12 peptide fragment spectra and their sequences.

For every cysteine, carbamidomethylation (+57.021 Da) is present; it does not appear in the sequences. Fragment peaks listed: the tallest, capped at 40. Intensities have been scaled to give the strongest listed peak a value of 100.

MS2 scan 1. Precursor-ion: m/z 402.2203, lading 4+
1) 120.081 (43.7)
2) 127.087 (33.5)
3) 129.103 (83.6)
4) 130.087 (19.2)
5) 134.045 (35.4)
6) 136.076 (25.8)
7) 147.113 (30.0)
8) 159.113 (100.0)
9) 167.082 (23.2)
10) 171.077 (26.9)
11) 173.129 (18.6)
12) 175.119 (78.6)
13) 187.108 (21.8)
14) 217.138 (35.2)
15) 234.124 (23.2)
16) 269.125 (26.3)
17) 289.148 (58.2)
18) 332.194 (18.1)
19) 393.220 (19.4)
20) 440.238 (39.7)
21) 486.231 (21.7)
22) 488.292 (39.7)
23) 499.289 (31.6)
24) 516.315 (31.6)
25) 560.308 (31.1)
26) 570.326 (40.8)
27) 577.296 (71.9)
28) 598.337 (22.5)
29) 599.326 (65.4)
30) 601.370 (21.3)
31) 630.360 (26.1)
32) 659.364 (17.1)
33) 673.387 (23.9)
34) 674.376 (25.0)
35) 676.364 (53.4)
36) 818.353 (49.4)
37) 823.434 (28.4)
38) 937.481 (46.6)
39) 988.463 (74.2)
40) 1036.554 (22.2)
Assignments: 175.119 [y_1+]; 440.238 [y_3+]; 577.296 [y_4+]; 676.364 [y_5+]; 823.434 [y_6+]; 937.481 [y_7+]; 1036.554 [y_8+]; 499.289 [b_4+]; 570.326 [b_5+]; 120.081 [imm F]
Suggested sequence: KLQEAVNFVHQHR
Reliability: secure, 99%
Mods: none | Bonds covered: 8 of 12 | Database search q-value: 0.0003 | Precursor neutral mass: 1604.852 Da

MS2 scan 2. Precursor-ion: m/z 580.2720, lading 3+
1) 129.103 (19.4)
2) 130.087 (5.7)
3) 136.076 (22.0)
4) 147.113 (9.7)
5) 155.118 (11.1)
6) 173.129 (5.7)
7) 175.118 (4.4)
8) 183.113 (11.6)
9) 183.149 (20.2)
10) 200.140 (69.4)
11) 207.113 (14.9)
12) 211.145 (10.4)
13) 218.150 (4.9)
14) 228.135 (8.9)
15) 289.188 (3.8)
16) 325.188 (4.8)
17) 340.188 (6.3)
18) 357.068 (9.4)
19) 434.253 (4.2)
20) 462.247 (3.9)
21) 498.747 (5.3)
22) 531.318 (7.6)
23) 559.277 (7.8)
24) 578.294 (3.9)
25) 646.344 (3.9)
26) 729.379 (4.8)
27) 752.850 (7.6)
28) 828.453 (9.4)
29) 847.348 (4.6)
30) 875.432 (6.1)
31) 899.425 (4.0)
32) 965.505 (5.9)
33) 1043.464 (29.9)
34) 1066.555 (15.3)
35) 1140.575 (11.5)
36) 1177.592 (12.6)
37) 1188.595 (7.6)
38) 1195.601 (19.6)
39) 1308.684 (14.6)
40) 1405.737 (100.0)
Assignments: 175.118 [y_1+]; 847.348 [y_6+]; 1043.464 [y_8+]; 752.850 [y_12++]; 559.277 [b_5+]; 875.432 [b_8-NH3+]; 207.113 [a_2+]; 136.076 [imm Y]
Suggested sequence: AYPLNHPVECYGYR
Reliability: probable, 90%
Mods: only the fixed ones | Bonds covered: 5 of 13 | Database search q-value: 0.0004 | Taxon: Enterobacter cloacae | Precursor neutral mass: 1737.794 Da

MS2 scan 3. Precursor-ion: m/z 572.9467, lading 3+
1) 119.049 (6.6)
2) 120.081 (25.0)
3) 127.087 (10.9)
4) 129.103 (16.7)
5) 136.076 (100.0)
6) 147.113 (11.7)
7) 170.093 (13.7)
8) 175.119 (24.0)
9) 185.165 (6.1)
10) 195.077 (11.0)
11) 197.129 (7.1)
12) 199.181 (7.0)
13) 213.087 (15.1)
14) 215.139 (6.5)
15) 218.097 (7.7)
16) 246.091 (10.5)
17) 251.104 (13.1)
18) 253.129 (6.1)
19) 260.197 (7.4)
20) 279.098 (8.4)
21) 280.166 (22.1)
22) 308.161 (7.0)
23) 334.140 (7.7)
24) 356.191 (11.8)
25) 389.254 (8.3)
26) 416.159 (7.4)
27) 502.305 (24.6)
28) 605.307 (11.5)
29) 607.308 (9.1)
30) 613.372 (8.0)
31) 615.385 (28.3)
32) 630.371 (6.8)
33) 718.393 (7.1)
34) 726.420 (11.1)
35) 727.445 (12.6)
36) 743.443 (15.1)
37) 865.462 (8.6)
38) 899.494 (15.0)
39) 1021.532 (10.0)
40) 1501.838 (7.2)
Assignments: 147.113 [y_1+]; 260.197 [y_2+]; 502.305 [y_4+]; 615.385 [y_5+]; 743.443 [y_6+]; 1021.532 [y_8+]; 246.091 [b_2+]; 129.103 [y_1-H2O+]; 726.420 [y_6-NH3+]; 416.159 [b_4-H2O+]; 218.097 [a_2+]; 251.104 [int DY-CO]; 279.098 [int DY]; 356.191 [int QIN]; 136.076 [imm Y]
Suggested sequence: NMSTYVDYQINQLK
Reliability: secure, 99%
Mods: none | Bonds covered: 7 of 13 | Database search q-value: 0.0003 | Precursor neutral mass: 1715.818 Da

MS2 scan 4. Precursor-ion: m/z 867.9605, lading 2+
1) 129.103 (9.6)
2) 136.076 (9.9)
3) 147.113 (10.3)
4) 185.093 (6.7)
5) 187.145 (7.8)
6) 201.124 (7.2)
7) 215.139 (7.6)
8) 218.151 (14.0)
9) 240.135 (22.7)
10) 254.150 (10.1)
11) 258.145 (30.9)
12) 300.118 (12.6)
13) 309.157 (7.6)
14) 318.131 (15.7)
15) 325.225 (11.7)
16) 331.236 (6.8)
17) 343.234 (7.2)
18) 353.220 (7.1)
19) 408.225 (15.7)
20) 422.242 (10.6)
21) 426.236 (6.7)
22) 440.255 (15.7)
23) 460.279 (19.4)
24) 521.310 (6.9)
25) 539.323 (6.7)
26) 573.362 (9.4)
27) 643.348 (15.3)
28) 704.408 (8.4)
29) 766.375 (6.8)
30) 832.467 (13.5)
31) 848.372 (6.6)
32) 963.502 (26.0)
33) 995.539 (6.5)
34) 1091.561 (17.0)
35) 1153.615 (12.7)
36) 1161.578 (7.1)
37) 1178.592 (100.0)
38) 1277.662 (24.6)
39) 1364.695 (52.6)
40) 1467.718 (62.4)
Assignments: 147.113 [y_1+]; 218.151 [y_2+]; 331.236 [y_3+]; 460.279 [y_4+]; 573.362 [y_5+]; 704.408 [y_6+]; 832.467 [y_7+]; 963.502 [y_8+]; 1091.561 [y_9+]; 1178.592 [y_10+]; 1277.662 [y_11+]; 1364.695 [y_12+]; 258.145 [b_3+]; 201.124 [y_2-NH3+]; 240.135 [b_3-H2O+]; 353.220 [b_4-H2O+]; 440.255 [b_5-H2O+]; 539.323 [b_6-H2O+]; 129.103 [a_2+]; 187.145 [int TL-CO]; 215.139 [int TL]
Suggested sequence: VGTLSVSQMQMIEIAK
Reliability: secure, 99%
Mods: none | Bonds covered: 13 of 15 | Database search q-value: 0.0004 | Precursor neutral mass: 1733.906 Da

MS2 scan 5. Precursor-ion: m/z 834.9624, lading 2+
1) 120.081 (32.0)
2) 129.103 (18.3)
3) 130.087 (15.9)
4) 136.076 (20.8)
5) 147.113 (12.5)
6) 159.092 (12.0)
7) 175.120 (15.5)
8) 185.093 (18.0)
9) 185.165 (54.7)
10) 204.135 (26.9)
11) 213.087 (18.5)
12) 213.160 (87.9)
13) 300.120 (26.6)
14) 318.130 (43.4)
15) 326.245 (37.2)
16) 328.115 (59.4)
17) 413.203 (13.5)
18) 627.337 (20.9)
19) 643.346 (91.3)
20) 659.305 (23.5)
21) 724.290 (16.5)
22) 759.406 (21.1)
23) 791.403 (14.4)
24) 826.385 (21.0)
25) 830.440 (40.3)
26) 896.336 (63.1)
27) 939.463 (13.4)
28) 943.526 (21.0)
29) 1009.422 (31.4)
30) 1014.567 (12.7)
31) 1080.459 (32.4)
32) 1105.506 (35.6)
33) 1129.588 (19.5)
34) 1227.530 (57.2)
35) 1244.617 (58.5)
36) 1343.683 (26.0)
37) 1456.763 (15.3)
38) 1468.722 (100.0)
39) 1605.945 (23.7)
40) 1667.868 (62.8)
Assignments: 147.113 [y_1+]; 204.135 [y_2+]; 759.406 [y_7+]; 830.440 [y_8+]; 943.526 [y_9+]; 1014.567 [y_10+]; 1129.588 [y_11+]; 1244.617 [y_12+]; 1343.683 [y_13+]; 1456.763 [y_14+]; 213.160 [b_2+]; 326.245 [b_3+]; 129.103 [y_1-H2O+]; 130.087 [y_1-NH3+]; 185.165 [a_2+]
Suggested sequence: LVLVDDALADQQAIGK
Reliability: secure, 99%
Mods: none | Bonds covered: 10 of 15 | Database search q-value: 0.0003 | Precursor neutral mass: 1667.910 Da

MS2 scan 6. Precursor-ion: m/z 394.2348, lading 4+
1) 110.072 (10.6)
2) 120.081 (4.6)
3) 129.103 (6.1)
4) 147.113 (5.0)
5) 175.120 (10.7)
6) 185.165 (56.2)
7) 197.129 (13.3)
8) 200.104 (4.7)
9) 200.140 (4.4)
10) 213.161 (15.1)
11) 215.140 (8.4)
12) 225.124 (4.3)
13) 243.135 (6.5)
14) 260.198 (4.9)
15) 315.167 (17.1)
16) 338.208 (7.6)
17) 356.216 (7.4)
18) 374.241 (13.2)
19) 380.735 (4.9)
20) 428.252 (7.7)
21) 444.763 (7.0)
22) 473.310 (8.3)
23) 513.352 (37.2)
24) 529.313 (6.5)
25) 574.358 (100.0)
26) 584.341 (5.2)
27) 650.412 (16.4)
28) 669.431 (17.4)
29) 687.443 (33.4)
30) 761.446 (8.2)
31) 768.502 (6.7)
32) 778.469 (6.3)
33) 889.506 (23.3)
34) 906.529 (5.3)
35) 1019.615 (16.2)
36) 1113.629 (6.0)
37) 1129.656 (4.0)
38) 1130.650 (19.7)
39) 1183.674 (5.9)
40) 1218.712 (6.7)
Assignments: 175.120 [y_1+]; 513.352 [y_4+]; 650.412 [y_5+]; 778.469 [y_6+]; 906.529 [y_7+]; 1019.615 [y_8+]; 1218.712 [y_10+]; 243.135 [b_2+]; 356.216 [b_3+]; 200.140 [y_3-NH3++]; 761.446 [y_6-NH3+]; 889.506 [y_7-NH3+]; 1130.650 [y_9-NH3+]; 225.124 [b_2-H2O+]; 338.208 [b_3-H2O+]; 215.140 [a_2+]; 110.072 [imm H]
Suggested sequence: ELIAQLQQHPLKR
Reliability: secure, 99%
Mods: none | Bonds covered: 8 of 12 | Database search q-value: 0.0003 | Taxon: Enterobacter cloacae | Precursor neutral mass: 1572.910 Da

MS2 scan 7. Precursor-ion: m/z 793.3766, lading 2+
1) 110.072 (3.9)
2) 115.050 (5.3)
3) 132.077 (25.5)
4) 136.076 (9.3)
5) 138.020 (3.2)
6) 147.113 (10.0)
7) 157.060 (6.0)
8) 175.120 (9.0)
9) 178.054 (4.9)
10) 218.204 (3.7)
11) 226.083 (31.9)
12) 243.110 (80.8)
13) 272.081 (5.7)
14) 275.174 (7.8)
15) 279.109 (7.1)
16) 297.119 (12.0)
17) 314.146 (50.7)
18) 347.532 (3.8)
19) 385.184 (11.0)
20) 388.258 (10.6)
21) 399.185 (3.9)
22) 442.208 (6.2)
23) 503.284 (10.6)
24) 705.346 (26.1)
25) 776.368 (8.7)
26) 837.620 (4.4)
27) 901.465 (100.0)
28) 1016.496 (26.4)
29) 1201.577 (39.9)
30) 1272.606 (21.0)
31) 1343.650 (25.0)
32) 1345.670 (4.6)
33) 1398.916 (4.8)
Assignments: 147.113 [y_1+]; 275.174 [y_2+]; 388.258 [y_3+]; 503.284 [y_4+]; 705.346 [y_6+]; 901.465 [y_8+]; 1016.496 [y_9+]; 1201.577 [y_11+]; 1272.606 [y_12+]; 1343.650 [y_13+]; 243.110 [b_2+]; 314.146 [b_3+]; 385.184 [b_4+]; 442.208 [b_5+]; 226.083 [b_2-NH3+]; 297.119 [b_3-NH3+]
Suggested sequence: NQAAGQDPVSDDLQK
Reliability: secure, 99%
Mods: none | Bonds covered: 11 of 14 | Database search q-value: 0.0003 | Taxon: Enterobacter cloacae | Precursor neutral mass: 1584.739 Da

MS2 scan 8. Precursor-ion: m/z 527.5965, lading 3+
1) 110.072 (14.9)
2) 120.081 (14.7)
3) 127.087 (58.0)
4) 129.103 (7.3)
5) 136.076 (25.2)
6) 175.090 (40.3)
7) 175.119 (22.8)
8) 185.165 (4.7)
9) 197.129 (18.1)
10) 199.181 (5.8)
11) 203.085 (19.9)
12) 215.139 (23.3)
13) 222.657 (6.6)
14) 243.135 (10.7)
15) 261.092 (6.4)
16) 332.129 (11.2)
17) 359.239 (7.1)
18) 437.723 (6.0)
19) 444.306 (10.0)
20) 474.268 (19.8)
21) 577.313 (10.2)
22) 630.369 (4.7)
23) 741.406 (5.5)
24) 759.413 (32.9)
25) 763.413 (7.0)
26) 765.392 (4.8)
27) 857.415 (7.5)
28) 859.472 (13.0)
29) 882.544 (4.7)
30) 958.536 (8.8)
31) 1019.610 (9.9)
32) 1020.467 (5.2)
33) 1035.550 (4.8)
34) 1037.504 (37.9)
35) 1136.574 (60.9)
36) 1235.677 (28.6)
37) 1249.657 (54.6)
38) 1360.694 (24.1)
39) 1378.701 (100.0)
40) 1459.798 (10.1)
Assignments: 175.119 [y_1+]; 444.306 [y_3+]; 222.657 [y_3++]; 630.369 [y_5+]; 759.413 [y_6+]; 437.723 [y_7++]; 1037.504 [y_8+]; 1136.574 [y_9+]; 1249.657 [y_10+]; 1378.701 [y_11+]; 203.085 [b_2+]; 332.129 [b_3+]; 741.406 [y_6-H2O+]; 857.415 [y_7-NH3+]; 1360.694 [y_11-H2O+]; 175.090 [a_2+]; 215.139 [int EI-CO]; 243.135 [int EI]; 261.092 [int ME]; 136.076 [imm Y]
Suggested sequence: AMEIVYDEADLRR
Reliability: secure, 99%
Mods: none | Bonds covered: 9 of 12 | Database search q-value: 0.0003 | Precursor neutral mass: 1579.768 Da

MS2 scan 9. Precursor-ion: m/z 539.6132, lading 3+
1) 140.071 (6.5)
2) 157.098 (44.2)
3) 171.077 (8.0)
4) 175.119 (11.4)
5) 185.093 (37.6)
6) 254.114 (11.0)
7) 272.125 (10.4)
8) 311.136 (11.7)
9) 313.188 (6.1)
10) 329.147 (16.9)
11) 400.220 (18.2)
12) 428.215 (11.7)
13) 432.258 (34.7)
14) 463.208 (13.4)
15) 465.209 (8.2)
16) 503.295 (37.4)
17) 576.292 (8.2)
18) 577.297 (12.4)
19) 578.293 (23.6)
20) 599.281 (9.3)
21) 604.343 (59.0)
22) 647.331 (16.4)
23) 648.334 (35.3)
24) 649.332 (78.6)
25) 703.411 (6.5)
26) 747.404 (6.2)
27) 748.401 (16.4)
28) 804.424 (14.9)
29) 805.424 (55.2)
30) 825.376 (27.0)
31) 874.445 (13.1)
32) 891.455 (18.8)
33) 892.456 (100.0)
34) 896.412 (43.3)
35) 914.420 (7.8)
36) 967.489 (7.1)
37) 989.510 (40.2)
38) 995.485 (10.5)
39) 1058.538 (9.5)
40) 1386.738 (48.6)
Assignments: 175.119 [y_1+]; 432.258 [y_4+]; 503.295 [y_5+]; 604.343 [y_6+]; 703.411 [y_7+]; 1386.738 [y_13+]; 914.420 [b_8+]; 599.281 [b_5-H2O+]; 825.376 [b_7-H2O+]; 896.412 [b_8-H2O+]; 995.485 [b_9-H2O+]
Suggested sequence: ETTERPEAVTAGTVR
Reliability: probable, 90%
Mods: none | Bonds covered: 6 of 14 | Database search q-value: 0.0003 | Taxon: Enterobacter cloacae | Precursor neutral mass: 1615.818 Da

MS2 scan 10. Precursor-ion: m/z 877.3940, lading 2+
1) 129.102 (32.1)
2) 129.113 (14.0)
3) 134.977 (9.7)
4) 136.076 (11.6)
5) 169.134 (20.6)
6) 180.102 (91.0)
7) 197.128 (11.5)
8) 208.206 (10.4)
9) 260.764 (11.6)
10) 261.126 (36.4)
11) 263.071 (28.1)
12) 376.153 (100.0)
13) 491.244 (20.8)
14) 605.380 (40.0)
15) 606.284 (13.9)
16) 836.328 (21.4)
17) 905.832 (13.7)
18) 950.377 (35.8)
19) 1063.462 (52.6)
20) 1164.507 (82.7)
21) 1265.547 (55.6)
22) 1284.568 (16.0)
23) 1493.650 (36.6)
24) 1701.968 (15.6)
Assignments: 491.244 [y_4+]; 606.284 [y_5+]; 836.328 [y_7+]; 950.377 [y_8+]; 1063.462 [y_9+]; 1164.507 [y_10+]; 1265.547 [y_11+]; 1493.650 [y_13+]; 261.126 [b_2+]; 376.153 [b_3+]; 129.102 [y_1-H2O+]; 197.128 [b_2-CH4SO+]; 263.071 [int M(+15.99)D]
Suggested sequence: LM(+15.99)DLTTLNDDDTNEK
Reliability: secure, 99%
Mods: oxidation on M2 | Bonds covered: 9 of 14 | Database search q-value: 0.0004 | Precursor neutral mass: 1752.773 Da

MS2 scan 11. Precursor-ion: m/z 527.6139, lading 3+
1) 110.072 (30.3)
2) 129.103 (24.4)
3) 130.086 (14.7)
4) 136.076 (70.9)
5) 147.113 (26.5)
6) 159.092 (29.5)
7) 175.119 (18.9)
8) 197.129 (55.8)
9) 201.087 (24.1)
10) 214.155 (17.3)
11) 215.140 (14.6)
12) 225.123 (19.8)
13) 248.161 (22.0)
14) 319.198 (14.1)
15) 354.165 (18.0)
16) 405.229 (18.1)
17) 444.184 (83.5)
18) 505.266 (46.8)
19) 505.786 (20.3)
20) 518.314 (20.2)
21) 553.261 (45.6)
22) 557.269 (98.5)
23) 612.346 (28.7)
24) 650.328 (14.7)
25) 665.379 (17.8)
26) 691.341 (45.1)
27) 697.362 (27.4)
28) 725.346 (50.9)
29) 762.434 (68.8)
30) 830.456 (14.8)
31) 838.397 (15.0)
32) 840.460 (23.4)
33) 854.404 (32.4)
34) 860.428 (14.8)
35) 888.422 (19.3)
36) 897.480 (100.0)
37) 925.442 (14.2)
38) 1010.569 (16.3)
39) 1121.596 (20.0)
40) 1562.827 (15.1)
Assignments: 147.113 [y_1+]; 248.161 [y_2+]; 612.346 [y_5+]; 840.460 [y_7+]; 897.480 [y_8+]; 1010.569 [y_9+]; 505.786 [y_9++]; 129.103 [y_1-H2O+]; 130.086 [y_1-NH3+]; 1121.596 [y_10-H2O+]; 225.123 [b_2-NH3+]; 354.165 [b_3-NH3+]; 553.261 [b_5-H2O+]; 838.397 [b_8-H2O+]; 214.155 [a_2+]; 110.072 [imm H]
Suggested sequence: QLEAELGDINHLTK
Reliability: probable, 90%
Mods: none | Bonds covered: 6 of 13 | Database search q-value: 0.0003 | Precursor neutral mass: 1579.820 Da

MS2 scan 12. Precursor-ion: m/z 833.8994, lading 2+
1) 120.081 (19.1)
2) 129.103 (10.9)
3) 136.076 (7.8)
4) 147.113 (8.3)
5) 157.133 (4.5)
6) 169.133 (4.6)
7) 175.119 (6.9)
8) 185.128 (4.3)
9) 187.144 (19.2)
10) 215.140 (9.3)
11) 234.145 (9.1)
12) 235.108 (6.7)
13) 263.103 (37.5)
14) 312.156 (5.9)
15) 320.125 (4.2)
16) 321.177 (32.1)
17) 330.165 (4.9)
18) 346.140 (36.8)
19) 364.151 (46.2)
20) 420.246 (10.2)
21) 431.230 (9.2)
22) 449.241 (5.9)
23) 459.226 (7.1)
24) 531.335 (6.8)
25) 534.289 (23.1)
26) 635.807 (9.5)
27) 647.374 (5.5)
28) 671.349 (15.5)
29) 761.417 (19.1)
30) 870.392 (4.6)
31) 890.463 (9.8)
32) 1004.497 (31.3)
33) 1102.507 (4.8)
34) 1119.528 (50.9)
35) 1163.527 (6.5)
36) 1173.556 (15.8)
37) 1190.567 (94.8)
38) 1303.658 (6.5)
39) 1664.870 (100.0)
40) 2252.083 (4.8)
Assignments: 147.113 [y_1+]; 234.145 [y_2+]; 321.177 [y_3+]; 420.246 [y_4+]; 534.289 [y_5+]; 647.374 [y_6+]; 761.417 [y_7+]; 890.463 [y_8+]; 1004.497 [y_9+]; 1119.528 [y_10+]; 1190.567 [y_11+]; 1303.658 [y_12+]; 263.103 [b_2+]; 364.151 [b_3+]; 129.103 [y_1-H2O+]; 1102.507 [y_10-NH3+]; 346.140 [b_3-H2O+]; 459.226 [b_4-H2O+]; 235.108 [a_2+]; 157.133 [int IA-CO]; 185.128 [int IA]; 187.144 [int TI-CO]; 215.140 [int TI]; 312.156 [int DTI-H2O]; 330.165 [int DTI]; 120.081 [imm F]
Suggested sequence: FDTIADNENLNVSSK
Reliability: secure, 99%
Mods: none | Bonds covered: 13 of 14 | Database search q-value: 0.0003 | Taxon: Enterobacter cloacae | Precursor neutral mass: 1665.784 Da

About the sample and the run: Source organism: Enterobacter cloacae. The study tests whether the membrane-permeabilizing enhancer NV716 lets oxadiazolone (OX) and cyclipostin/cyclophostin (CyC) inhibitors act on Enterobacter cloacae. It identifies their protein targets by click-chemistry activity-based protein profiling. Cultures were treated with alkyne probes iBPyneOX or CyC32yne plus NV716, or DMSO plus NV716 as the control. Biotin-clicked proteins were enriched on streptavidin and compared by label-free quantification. The proteins underwent trypsin digestion. Analysis was carried out on Q Exactive Plus. Fragments with a clear isotope pattern were recalculated as singly charged ions.